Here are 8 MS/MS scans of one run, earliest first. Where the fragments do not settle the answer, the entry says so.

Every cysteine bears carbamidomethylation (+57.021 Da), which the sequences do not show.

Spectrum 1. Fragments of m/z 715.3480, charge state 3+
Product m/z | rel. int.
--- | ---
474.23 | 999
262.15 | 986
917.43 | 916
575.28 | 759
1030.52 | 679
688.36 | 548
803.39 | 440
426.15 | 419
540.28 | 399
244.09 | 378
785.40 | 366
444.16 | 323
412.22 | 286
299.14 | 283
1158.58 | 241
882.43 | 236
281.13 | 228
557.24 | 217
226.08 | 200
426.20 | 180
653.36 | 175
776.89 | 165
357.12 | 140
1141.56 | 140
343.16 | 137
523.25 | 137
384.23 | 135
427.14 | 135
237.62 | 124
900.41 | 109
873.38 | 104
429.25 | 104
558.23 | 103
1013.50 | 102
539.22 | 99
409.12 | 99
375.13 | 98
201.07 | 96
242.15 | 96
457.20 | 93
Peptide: ENMSLPSNLQLNDLTPDSR [99%]
Backbone bonds with an ion: 12 of 18; Protein match: Transmembrane protein 25 (TMEM25, Q86YD3)
Peak identities:
ion	m/z
b2-18	226.08
y4(2+)	237.62
internal LQ	242.15
b2	244.09
y2	262.15
internal PSN-18	281.13
internal PSN	299.14
internal LND	343.16
b3-18	357.12
b3	375.13
internal LPSN	412.22
b4-18	444.16
y4-17	457.20
y4	474.23
internal PSNLQ	540.28
b5-18	557.24
y5	575.28
internal PSNLQL	653.36
y6	688.36
y14-17(2+)	776.89
y14(2+)	785.40
y7	803.39
b8	873.38
y8-17	900.41
y8	917.43
y9-17	1013.50
y9	1030.52
y10-17	1141.56
y10	1158.58

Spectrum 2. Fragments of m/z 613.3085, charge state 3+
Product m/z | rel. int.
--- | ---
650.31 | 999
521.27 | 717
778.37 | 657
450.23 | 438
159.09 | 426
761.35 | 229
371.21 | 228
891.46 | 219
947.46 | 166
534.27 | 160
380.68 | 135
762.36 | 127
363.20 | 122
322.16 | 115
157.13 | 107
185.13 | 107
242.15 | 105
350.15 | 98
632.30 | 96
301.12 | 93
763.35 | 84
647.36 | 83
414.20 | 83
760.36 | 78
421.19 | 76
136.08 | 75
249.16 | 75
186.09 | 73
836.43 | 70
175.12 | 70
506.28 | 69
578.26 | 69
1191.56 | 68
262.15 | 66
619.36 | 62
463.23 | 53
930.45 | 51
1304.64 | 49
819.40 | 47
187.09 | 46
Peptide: LAWYLDGQLQEASTSR [99%]
Backbone bonds with an ion: 12 of 15; Protein match: Transmembrane protein 25 (TMEM25, Q86YD3)
Peak identities:
ion	m/z
Y immonium	136.08
a2	157.13
W immonium	159.09
y1	175.12
b2	185.13
internal GQ	186.09
internal QL	242.15
y2	262.15
internal DGQ	301.12
internal WY-28	322.16
internal WY	350.15
y3	363.20
b3	371.21
y7-18(2+)	380.68
internal LDGQ	414.20
internal AWY	421.19
y4	450.23
internal WYL	463.23
a4	506.28
y5	521.27
b4	534.27
internal WYLD	578.26
a5	619.36
y6-18	632.30
b5	647.36
y6	650.31
y7-18	760.36
y7-17	761.35
y7	778.37
y8	891.46
b8-17	930.45
b8	947.46
y11	1191.56
y12	1304.64

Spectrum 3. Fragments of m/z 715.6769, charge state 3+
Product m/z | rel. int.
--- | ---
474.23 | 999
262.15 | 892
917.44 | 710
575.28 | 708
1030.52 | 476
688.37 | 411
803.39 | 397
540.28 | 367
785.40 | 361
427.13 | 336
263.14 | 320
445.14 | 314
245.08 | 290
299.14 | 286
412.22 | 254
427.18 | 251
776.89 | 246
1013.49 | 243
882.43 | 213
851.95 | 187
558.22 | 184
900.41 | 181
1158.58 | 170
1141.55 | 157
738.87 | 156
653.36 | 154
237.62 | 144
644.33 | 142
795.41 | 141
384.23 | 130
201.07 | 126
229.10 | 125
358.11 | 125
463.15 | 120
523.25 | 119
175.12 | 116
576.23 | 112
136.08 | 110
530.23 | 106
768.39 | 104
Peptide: EN[+0.9840]MSLPSNLQLNDLTPDSR [99%]
Backbone bonds with an ion: 12 of 18; Protein match: Transmembrane protein 25 (TMEM25, Q86YD3)
Peak identities:
ion	m/z
y1	175.12
y4(2+)	237.62
b2	245.08
y2	262.15
internal PSN	299.14
b3-18	358.11
internal LPSN	412.22
b4-18	445.14
b4	463.15
y4	474.23
internal PSNLQ	540.28
b5-18	558.22
y5	575.28
b5	576.23
internal PSNLQL	653.36
y6	688.37
y14-17(2+)	776.89
y14(2+)	785.40
y7	803.39
y8-17	900.41
y8	917.44
y9-17	1013.49
y9	1030.52
y10-17	1141.55
y10	1158.58

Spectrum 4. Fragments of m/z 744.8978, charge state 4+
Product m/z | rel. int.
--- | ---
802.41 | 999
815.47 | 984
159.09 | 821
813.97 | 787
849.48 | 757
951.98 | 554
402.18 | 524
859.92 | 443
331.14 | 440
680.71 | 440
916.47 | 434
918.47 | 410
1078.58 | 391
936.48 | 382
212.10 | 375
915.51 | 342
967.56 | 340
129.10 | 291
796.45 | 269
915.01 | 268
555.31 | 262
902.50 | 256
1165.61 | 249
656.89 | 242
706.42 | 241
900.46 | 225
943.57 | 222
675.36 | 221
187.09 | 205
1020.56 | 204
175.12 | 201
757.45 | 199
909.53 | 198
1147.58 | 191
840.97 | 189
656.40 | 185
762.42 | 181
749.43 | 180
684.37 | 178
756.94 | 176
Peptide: VPHSLDLSSPNMANTVNAALKPLETLSR at M+1 [90%]
Backbone bonds with an ion: 11 of 27; Protein match: E3 ubiquitin-protein ligase HUWE1 (HUWE1, Q7Z6Z7)
Peak identities:
ion	m/z
y1	175.12
internal PN	212.10
y12(2+)	656.89
y19(3+)	680.71
y13(2+)	706.42
y14(2+)	756.94
y14(2+) isotope	757.45
b7	762.42
y15(2+)	813.97
y7	815.47
y16-17(2+)	840.97
y16(2+)	849.48
y17(2+)	915.01
y17(2+) isotope	915.51
b9-18	918.47
b9	936.48
y8	943.57
y19(2+)	1020.56
b11	1147.58

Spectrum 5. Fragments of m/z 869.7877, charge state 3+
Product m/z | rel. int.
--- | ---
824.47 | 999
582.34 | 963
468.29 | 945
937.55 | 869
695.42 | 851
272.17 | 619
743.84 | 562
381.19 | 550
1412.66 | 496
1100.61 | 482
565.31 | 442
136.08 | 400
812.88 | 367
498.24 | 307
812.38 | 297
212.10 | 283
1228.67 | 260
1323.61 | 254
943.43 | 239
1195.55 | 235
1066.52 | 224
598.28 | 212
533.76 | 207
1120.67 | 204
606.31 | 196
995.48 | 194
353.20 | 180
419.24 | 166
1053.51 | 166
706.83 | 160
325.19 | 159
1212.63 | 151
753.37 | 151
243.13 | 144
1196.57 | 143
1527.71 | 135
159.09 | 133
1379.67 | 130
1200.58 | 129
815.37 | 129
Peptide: ALPPWPQFNQAEQYLEINPVPR [90%]
Backbone bonds with an ion: 9 of 21; Protein match: Carboxylesterase 3 (CES3, Q6UWW8)
Peak identities:
ion	m/z
Y immonium	136.08
W immonium	159.09
internal NP	212.10
internal LE	243.13
y2	272.17
internal INP	325.19
internal PPW	381.19
y4	468.29
b5	565.31
y5	582.34
internal PPWPQ	606.31
y6	695.42
internal PPWPQF	753.37
y7	824.47
y8	937.55
y9	1100.61
y10	1228.67
b12	1379.67

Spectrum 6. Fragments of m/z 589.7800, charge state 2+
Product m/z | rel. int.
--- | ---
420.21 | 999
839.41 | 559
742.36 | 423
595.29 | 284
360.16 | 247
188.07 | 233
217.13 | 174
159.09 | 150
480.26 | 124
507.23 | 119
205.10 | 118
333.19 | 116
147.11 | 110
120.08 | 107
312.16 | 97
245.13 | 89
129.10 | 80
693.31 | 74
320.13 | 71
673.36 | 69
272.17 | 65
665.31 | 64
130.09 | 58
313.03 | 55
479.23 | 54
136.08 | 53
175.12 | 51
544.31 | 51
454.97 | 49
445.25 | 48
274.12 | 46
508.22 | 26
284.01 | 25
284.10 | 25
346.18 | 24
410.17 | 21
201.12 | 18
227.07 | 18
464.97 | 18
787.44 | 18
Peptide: [-17.0265]-QDIPFDFWK [99%]
Backbone bonds with an ion: 7 of 8; Protein match: Ectonucleoside triphosphate diphosphohydrolase 6 (ENTPD6, O75354)
Peak identities:
ion	m/z
F immonium	120.08
y1-18	129.10
y1-17	130.09
y1	147.11
W immonium	159.09
internal PF-28	217.13
b2	227.07
internal PF	245.13
a3	312.16
y2	333.19
internal PFD	360.16
internal FDF	410.17
y6(2+)	420.21
y3	480.26
internal PFDF	507.23
y4	595.29
internal PFDFW	693.31
y5	742.36
y6	839.41

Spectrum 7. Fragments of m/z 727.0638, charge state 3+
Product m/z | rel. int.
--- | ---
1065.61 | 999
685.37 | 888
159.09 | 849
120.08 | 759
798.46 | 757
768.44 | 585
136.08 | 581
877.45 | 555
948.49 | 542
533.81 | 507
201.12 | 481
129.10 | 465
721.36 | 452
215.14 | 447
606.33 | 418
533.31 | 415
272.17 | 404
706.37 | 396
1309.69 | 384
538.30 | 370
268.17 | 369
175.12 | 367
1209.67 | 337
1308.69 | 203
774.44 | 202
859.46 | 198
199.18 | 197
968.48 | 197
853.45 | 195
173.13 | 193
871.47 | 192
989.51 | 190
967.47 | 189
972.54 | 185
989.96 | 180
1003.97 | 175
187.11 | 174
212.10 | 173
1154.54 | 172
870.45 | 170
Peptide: LLNETLGEVGSPGLLFYSLR at M+1 [75%] or LLN[+0.9840]ETLGEVGSPGLLFYSLR [10%]
Protein match: Importin-4 (IPO4, Q8TEX9)
Peak identities for the leading candidate:
ion	m/z
F immonium	120.08
Y immonium	136.08
y1	175.12
a2	199.18
internal PGL	268.17
y9(2+)	533.31
y9(2+) isotope	533.81
y4	538.30
y5	685.37
y6	798.46
b8	870.45
y9	1065.61
y11	1209.67
Probable co-eluting peptide: VKDALEFWLQAGVDGFQVR, 3+, precursor 726.72. Ions: y5 606.33, y6 721.36, y8 877.45, y9 948.49, b8 989.51

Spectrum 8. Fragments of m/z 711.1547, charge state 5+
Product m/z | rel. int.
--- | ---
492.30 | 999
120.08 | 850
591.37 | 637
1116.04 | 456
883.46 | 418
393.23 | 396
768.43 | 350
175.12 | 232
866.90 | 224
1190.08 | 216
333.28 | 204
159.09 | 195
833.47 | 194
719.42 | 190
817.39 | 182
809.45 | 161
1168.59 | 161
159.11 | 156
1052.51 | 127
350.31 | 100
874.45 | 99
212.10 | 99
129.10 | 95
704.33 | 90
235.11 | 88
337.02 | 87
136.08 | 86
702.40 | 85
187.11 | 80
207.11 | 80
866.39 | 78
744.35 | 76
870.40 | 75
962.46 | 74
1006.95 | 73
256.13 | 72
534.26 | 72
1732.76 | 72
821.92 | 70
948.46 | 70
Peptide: FSQMLHPIFEEASDVIKEEFPNENQVVFAR at M+1 [90%]
Backbone bonds with an ion: 9 of 29; Protein match: Endoplasmic reticulum resident protein 44 (ERP44, Q9BS26)
Peak identities:
ion	m/z
F immonium	120.08
y1	175.12
a2	207.11
internal PN	212.10
b2	235.11
y3	393.23
y4	492.30
internal KEEF	534.26
y5	591.37
y6-17	702.40
y6	719.42
b6	744.35
y7	833.47
b19(2+)	1116.04

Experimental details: Sample species: Homo sapiens. Proteolysis was carried out with trypsin. Fragmentation: HCD.